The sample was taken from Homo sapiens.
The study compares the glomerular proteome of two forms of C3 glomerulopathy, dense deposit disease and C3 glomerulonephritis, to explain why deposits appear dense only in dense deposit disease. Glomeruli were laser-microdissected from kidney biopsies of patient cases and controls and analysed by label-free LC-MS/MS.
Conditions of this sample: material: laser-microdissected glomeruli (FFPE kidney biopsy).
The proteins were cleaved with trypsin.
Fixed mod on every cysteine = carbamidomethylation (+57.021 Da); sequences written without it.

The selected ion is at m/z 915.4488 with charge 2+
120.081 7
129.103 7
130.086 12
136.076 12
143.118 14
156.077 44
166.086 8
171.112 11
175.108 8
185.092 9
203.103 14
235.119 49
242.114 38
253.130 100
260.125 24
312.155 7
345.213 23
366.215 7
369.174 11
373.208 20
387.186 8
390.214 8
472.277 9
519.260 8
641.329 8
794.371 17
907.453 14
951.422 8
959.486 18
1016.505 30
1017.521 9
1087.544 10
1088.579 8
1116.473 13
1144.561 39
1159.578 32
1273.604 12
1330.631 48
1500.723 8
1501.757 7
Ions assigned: 129.103 is y(1)-H2O | 130.086 is y(1)-NH3 | 312.155 is b(3)-H2O | 369.174 is b(4)-H2O | 387.186 is b(4) | 390.214 is y(3) | 519.260 is y(4) | 959.486 is y(8) | 1016.505 is y(9) | 1087.544 is y(10) | 1144.561 is y(11) | 1273.604 is y(12) | 1330.631 is y(13) | 1500.723 is y(15)
Top candidate: ESLGLGEGAGPETLEGWK (confident, 99%)
Modifications: none; Calculated mass: 1828.8843 Da; Precursor error: -0.7 ppm; Protein: Dendrin (DDN, O94850); Residues: 414-431; Taxon: Homo sapiens; Neutral mass: 1828.883 Da; Order not shown by the fragments: E1-L3, P11-L14, G16-K18